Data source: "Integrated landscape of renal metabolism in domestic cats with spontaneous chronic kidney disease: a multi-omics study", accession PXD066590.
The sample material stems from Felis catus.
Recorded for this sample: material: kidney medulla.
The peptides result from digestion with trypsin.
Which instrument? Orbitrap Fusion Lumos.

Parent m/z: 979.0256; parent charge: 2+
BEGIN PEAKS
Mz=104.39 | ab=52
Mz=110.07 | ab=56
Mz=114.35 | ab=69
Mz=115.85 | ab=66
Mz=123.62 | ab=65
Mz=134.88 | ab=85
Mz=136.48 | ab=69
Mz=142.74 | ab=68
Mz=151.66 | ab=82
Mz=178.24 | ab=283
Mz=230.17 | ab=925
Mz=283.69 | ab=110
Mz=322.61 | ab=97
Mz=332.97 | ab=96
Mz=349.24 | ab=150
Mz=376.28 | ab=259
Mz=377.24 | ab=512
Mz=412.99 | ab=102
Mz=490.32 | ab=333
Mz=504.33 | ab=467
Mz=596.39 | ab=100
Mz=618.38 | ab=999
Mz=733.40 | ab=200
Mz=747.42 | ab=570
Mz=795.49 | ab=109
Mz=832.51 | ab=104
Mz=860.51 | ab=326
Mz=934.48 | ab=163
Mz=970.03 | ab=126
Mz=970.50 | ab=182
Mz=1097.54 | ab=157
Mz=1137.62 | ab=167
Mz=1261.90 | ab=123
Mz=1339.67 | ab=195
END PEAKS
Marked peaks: {"y(1)+": 376.28, "y(2)+": 504.33, "y(4)+": 733.40, "y(6)+": 934.48, "y(7)+": 1097.54, "y(9)+": 1339.67, "b(1)+": 377.24, "b(2)+": 490.32, "b(3)+": 618.38, "b(4)+": 747.42, "b(5)+": 860.51, "b(7)+": 1137.62, "a(1)+": 349.24, "a(5)+": 832.51, "prec-H2O++": 970.03, "prec-NH3++": 970.50, "intact tag": 230.17}
Suggested sequence: [TMT6plex]-FLQEIYNSNN[Deamidated]QK[TMT6plex], very likely; else [TMT6plex]-FLQEIYNSN[Deamidated]NQK[TMT6plex], long shot
Positional isomers that this scan does not fully resolve.
Precursor mass error: +0.4 ppm | Share of listed intensity explained: 78%